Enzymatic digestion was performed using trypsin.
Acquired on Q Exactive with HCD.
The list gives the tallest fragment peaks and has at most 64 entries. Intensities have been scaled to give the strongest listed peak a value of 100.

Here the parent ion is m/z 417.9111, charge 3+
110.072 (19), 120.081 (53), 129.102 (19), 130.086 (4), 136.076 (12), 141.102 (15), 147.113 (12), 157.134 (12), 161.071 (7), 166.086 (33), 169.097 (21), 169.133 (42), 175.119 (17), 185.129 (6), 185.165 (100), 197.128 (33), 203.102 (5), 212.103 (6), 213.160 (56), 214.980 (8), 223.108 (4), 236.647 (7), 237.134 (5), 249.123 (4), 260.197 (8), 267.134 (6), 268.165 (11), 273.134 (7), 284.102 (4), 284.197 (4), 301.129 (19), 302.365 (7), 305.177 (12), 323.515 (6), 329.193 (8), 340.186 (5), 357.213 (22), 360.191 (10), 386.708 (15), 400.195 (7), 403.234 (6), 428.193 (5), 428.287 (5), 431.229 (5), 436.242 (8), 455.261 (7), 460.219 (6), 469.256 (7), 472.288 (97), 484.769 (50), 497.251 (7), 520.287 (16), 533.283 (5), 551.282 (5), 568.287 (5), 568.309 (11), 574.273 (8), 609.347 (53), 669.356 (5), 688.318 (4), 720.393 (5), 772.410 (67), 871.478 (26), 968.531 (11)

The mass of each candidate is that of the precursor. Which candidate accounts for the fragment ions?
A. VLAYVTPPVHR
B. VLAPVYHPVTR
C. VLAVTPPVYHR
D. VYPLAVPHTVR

Best fit: B

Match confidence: confident, 99%
Peak assignments:
185.165,a2
472.288,y4
772.410,y6
213.160,b2
609.347,y5
484.769,y8^2
169.133,int. PV-CO
197.128,int. PV
871.478,y7
169.097,int. AP
301.129,int. YH
110.072,Imm-H
175.119,y1
520.287,y9^2
141.102,int. AP-CO
386.708,y6^2
157.134,int. LA-CO
305.177,y5^2
136.076,Imm-Y
268.165,int. APV
968.531,y8
360.191,int. PVY
436.242,y7^2
455.261,y4-NH3
273.134,int. YH-CO
400.195,int. VYH
236.647,y4^2
497.251,int. PVYH
323.515,y8^3
185.129,int. LA
431.229,int. APVY
284.197,b3